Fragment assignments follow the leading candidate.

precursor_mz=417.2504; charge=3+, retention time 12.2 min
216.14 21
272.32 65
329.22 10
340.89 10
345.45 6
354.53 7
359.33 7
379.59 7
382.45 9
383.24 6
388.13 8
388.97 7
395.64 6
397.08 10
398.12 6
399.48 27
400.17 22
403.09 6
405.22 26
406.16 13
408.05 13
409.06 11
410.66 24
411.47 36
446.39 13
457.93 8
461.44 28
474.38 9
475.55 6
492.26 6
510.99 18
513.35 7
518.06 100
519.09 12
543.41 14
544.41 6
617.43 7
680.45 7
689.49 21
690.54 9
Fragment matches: 216.14 -> b2, 272.32 -> y5 2+, 329.22 -> b3, 340.89 -> y6 2+, 354.53 -> b6 2+, 359.33 -> y3, 403.09 -> b7 2+, 405.22 -> y7 2+, 411.47 -> precursor-H2O 3+, 446.39 -> y4 or b8 2+, 461.44 -> y8 2+, 518.06 -> y9 2+, 543.41 -> y5, 544.41 -> y5 isotope, 680.45 -> y6, 689.49 -> b6-H2O, 690.54 -> b6-H2O isotope
Suggested sequence: SQIIKHPSLAR (prob. 0.99)
Monoisotopic mass: 1248.7303 Da | Mass error: -0.7 ppm | Share of listed intensity explained: 61% | Cleavages seen: 7 of 10 | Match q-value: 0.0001 | Residues whose order the peaks leave open: S1-Q2, L9-R11

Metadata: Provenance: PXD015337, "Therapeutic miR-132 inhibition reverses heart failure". The sample originates from Rattus norvegicus. Recorded for this sample: material: neonatal rat cardiomyocytes, membrane protein fraction. Enzymatic digestion was performed using trypsin. For these measurements the instrument was Orbitrap Fusion Lumos. Expect fragment mass errors of up to 0.5 m/z.